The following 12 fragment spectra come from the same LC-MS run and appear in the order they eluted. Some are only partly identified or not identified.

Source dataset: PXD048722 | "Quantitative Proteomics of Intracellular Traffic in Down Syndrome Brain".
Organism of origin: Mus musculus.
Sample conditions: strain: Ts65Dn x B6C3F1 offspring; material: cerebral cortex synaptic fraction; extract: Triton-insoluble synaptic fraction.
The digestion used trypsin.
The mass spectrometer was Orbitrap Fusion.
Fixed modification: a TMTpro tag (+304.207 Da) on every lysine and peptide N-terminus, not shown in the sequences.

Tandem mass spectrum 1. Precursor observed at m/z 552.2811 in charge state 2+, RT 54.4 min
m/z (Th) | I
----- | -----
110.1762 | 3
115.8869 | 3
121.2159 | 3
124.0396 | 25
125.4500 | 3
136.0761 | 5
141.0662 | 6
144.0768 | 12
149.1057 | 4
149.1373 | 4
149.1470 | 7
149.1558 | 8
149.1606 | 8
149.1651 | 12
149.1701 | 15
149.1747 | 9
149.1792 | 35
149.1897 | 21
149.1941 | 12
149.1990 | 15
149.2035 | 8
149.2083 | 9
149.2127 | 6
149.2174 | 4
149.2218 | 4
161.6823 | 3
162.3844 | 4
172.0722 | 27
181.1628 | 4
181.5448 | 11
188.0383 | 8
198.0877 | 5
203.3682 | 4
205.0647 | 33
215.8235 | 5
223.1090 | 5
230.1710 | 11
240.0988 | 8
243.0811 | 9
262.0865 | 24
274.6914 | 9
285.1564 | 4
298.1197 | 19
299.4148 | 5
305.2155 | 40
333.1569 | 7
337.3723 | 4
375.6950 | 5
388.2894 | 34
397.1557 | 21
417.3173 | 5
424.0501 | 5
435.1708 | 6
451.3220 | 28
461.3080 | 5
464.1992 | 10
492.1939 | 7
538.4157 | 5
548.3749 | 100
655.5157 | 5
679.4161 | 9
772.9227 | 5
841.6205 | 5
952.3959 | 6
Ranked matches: unidentified
Observed mass: 1102.548 Da

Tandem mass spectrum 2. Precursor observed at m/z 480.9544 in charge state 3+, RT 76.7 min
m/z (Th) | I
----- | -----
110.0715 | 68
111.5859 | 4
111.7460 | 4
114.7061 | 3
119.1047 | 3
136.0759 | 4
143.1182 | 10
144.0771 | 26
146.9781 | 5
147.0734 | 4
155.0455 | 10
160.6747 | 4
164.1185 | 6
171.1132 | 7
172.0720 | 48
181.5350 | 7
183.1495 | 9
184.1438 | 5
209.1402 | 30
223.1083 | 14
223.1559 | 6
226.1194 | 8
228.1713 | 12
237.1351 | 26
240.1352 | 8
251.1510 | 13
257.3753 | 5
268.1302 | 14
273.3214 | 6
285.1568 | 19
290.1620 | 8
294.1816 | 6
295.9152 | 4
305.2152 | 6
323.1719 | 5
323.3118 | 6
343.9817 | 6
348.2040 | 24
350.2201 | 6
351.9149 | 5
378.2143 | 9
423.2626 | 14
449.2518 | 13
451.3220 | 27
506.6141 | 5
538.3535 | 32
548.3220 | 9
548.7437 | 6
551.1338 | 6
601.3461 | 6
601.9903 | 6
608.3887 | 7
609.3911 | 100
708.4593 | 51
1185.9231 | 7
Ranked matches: unknown
Observed mass: 1439.841 Da

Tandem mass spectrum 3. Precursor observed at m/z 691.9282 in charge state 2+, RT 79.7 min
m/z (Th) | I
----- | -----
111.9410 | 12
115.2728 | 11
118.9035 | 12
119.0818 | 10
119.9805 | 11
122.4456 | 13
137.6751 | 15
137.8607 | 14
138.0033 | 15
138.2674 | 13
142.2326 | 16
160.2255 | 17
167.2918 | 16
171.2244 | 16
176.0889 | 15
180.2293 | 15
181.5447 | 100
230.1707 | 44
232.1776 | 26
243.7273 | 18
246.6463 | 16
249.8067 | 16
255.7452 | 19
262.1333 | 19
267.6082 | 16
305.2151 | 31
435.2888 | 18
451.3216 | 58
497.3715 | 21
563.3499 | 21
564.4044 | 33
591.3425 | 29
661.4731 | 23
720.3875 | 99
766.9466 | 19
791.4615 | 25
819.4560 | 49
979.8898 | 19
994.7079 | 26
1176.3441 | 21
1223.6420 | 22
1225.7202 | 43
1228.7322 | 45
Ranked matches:
  GTQEVLK (0.40)
Observed mass: 1381.842 Da
Interpreted peaks: whole tag = 305.2151, a2 = 435.2888, y1 = 451.3216, a3 = 563.3499, y2 = 564.4044, b3 = 591.3425, b4 = 720.3875, a5 = 791.4615, b5 = 819.4560

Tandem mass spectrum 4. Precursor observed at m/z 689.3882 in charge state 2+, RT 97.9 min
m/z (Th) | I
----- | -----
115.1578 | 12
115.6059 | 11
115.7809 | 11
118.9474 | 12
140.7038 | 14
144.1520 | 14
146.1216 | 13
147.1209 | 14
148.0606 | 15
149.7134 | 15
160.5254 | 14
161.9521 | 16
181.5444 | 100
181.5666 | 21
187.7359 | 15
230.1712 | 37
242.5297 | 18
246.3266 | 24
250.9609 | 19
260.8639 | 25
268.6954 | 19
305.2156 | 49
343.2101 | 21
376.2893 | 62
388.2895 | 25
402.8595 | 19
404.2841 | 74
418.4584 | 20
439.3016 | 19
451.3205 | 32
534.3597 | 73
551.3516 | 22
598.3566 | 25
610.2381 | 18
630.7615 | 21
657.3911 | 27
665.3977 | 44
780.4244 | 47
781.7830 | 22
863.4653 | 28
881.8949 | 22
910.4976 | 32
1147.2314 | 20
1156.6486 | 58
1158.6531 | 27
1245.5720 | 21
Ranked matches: no confident match
Observed mass: 1376.762 Da

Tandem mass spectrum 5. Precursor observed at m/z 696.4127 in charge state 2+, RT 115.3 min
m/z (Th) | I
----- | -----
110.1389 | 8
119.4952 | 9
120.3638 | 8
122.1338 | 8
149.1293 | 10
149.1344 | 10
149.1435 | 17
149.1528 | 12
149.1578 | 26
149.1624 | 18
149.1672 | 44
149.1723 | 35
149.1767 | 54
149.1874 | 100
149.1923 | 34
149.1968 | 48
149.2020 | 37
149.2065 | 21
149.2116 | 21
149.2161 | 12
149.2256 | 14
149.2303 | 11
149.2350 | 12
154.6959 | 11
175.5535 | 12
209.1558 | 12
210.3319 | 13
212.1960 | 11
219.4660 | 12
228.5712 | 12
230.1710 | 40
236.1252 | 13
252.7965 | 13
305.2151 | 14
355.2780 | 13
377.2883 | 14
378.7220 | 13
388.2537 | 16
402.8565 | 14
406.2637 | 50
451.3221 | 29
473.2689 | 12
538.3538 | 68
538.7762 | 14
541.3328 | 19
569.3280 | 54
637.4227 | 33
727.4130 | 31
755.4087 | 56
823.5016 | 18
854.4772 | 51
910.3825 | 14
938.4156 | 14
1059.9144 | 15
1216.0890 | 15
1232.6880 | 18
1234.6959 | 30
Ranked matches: unidentified
Observed mass: 1390.811 Da

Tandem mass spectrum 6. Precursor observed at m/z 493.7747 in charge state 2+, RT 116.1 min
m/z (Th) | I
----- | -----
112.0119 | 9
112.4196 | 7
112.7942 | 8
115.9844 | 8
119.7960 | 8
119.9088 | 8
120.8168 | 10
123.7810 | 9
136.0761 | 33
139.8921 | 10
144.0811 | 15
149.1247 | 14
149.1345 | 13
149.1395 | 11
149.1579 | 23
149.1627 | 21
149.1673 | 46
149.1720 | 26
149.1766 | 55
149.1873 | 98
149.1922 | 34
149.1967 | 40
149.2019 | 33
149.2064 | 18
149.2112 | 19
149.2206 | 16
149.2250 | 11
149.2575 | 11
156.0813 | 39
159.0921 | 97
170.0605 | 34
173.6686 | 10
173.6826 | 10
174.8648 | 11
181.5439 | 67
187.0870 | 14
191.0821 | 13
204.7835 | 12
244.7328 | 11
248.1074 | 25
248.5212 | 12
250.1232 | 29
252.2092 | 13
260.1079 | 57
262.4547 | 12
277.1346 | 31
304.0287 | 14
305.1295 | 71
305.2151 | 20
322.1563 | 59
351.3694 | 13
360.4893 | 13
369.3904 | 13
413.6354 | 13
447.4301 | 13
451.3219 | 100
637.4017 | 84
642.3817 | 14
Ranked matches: no confident match
Observed mass: 985.535 Da

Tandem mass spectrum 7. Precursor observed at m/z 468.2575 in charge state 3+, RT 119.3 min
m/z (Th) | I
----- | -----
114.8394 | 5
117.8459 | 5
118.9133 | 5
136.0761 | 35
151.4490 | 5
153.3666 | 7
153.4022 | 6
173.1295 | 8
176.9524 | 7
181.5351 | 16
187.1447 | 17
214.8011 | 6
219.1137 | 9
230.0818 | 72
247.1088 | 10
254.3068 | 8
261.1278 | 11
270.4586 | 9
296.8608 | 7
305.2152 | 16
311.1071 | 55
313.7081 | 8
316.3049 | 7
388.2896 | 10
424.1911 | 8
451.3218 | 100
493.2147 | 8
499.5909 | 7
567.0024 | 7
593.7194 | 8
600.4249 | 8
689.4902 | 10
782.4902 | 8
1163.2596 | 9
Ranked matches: unidentified
Observed mass: 1401.751 Da

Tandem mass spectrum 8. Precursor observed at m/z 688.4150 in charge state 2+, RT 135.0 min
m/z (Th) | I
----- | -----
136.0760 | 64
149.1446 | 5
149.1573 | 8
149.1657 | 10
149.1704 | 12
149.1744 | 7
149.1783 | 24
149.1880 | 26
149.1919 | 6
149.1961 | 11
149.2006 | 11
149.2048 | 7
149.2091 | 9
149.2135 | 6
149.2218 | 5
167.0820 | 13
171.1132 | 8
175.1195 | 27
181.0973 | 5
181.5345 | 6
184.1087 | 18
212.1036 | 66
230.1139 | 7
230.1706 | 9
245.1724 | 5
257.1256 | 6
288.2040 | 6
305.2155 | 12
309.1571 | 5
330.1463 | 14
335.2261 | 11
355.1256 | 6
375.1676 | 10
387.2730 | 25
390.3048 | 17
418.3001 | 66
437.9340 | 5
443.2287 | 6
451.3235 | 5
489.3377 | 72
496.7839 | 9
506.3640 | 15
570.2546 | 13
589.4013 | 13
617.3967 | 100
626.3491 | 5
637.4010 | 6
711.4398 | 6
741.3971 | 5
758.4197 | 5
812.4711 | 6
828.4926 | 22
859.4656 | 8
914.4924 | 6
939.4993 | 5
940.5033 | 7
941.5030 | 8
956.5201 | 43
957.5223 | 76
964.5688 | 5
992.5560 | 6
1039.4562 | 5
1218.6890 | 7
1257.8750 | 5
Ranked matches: no reliable match
Observed mass: 1374.815 Da
Part of the spectrum fits: IAQPNYIPTQQDVLR, charge 3, m/z 687.39; its peaks: y1 = 175.1195, y2 = 288.2040, y3 = 387.2730, b2 = 489.3377, b3 = 617.3967, y6 = 758.4197, b5 = 828.4926, y7 = 859.4656, y8 = 956.5201

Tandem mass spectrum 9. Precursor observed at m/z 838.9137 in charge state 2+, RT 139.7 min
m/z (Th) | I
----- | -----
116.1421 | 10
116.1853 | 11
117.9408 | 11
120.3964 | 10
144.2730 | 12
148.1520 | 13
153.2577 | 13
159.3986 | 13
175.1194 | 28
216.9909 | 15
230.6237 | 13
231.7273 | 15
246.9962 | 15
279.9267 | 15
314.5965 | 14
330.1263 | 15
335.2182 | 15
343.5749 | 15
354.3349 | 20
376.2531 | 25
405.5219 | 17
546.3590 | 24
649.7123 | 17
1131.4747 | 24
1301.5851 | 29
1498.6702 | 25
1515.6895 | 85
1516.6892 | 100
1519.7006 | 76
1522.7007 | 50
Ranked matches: no confident match
Observed mass: 1675.813 Da

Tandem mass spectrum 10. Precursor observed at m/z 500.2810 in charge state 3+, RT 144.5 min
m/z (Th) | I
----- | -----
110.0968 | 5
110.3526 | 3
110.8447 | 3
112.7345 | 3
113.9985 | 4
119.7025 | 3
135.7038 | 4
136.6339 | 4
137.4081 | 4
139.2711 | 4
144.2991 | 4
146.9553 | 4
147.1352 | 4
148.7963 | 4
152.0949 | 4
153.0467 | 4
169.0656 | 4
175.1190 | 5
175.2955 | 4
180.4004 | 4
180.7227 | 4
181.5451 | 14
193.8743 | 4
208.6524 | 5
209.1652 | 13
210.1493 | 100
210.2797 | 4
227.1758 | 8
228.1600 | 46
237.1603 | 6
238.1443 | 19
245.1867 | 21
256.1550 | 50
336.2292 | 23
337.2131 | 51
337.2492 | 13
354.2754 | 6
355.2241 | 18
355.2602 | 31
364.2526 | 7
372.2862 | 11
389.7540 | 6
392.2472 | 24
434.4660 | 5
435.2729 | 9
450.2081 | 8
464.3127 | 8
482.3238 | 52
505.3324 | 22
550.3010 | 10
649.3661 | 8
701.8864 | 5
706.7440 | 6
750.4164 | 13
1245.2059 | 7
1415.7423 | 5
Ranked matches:
  SIPM[+15.9949]TVDFIR (0.90)
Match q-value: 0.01
Observed mass: 1497.821 Da
Stretches of unproven order: P3-M4, F8-I9
Interpreted peaks: y1 = 175.1190, a1 = 364.2526, b1 = 392.2472, y3 = 435.2729, b2 = 505.3324, y4 = 550.3010, y5 = 649.3661, y6 = 750.4164

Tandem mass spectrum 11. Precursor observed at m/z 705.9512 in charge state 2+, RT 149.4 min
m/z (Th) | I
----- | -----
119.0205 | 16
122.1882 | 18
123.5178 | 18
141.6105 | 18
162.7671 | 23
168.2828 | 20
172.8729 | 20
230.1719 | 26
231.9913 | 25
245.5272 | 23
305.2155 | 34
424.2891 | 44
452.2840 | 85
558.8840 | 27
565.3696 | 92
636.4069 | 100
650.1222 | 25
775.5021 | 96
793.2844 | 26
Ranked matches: no peptide assigned
Observed mass: 1409.888 Da

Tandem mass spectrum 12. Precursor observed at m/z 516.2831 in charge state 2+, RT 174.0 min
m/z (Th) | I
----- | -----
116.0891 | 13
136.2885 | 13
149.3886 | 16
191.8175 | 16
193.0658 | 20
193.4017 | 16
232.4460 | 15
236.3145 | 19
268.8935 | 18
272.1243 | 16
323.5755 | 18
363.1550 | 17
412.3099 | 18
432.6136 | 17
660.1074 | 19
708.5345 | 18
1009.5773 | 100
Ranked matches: no peptide assigned
Observed mass: 1030.552 Da